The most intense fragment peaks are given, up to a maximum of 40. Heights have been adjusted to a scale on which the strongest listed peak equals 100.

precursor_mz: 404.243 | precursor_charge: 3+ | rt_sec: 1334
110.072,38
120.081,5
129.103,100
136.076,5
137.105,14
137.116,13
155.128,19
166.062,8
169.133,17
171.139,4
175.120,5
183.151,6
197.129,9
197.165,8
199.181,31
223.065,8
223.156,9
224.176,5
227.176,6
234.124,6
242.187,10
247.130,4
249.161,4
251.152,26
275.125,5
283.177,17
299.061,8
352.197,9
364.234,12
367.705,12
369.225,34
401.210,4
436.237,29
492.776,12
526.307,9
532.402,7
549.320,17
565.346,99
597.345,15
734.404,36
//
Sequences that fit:
1. ILLHHAANSVK(+8) (0.99)
Modified residues: a heavy SILAC label on K11
Molecular formula: C48[13C]6H91N15[15N]2O14
Calculated monoisotopic mass: 1209.7073 Da
Share of listed intensity explained: 36%
Species: Homo sapiens
Neutral mass: 1209.707 Da
Ions assigned:
ion	m/z
H immonium	110.07
y1-H2O	137.12
y1	155.13
a2	199.18
b2	227.18
internal LLH	364.23
y7^2	367.71
y8^2	436.24
y9^2	492.78
y5	526.31
y10^2	549.32
y6	597.35
y7	734.40

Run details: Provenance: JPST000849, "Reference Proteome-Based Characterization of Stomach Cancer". organism=Homo sapiens. Experimental condition: strain: SNU-1; material: cells; health: stomach cancer; fraction: fraction 7. Peptides were generated by digestion with trypsin. The mass spectrometer used was Q Exactive, with HCD as the fragmentation method.